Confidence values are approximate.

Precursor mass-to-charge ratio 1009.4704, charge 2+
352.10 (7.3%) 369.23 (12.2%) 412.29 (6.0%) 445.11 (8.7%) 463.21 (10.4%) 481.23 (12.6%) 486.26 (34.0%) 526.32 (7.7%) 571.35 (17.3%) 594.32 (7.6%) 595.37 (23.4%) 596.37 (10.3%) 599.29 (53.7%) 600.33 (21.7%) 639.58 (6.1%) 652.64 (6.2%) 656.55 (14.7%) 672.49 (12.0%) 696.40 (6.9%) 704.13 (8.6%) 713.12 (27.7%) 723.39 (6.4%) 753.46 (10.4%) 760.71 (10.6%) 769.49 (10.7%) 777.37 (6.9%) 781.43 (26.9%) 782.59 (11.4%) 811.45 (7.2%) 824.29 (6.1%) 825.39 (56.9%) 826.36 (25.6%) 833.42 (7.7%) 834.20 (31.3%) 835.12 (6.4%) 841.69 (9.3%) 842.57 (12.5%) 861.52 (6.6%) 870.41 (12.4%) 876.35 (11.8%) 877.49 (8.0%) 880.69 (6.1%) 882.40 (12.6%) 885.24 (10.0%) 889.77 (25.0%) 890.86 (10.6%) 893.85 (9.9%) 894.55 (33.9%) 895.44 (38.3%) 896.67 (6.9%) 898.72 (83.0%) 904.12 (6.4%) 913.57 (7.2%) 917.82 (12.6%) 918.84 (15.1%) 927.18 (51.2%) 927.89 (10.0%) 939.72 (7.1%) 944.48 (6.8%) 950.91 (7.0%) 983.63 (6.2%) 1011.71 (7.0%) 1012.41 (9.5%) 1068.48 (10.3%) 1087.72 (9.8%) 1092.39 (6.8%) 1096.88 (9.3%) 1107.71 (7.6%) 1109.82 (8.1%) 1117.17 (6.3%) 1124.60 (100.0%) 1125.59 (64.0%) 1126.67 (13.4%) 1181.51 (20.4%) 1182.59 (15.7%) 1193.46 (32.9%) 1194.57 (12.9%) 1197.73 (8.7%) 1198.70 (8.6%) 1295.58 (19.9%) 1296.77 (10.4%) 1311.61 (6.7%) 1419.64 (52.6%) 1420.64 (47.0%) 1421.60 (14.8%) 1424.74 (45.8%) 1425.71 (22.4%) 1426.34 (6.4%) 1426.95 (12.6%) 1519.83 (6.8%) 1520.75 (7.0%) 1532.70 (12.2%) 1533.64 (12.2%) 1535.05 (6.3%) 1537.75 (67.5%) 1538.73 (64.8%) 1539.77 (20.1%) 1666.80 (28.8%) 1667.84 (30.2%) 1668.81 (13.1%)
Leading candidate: DDVRLPEGELGNEIEEGF (99%)
PTMs: none
Elemental formula: C86H132N22O34
Neutral mass: 2016.926 Da
Stretches of unproven order: D1-R4, E9-L10
Peak assignments: 352.10 y3, 463.21 y4-18, 481.23 y4, 486.26 b4, 571.35 a5, 594.32 y5, 599.29 b5, 600.33 b5+i, 696.40 b6, 723.39 y6, 769.49 b14(2+), 825.39 b7, 826.36 b7+i, 834.20 b15(2+), 876.35 y8-18, 877.49 y8-18+i, 882.40 b8, 894.55 y8 or y16(2+), 898.72 b16(2+), 927.18 b17(2+), 1124.60 b10, 1125.59 b10+i, 1181.51 b11, 1182.59 b11+i, 1193.46 y11, 1194.57 y11+i, 1295.58 b12, 1296.77 b12+i, 1419.64 y13, 1420.64 y13+i, 1424.74 b13, 1425.71 b13+i, 1519.83 b14-18, 1520.75 b14-17, 1532.70 y14, 1533.64 y14+i, 1537.75 b14, 1538.73 b14+i, 1666.80 b15, 1667.84 b15+i

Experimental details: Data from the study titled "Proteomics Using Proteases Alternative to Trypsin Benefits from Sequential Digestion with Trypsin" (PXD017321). The biological source of the sample is Schizosaccharomyces pombe OY26. The measurements used LTQ Orbitrap Elite as the mass spectrometer and CID for fragmentation. Low-resolution MS/MS; allow 0.5 m/z on fragment masses.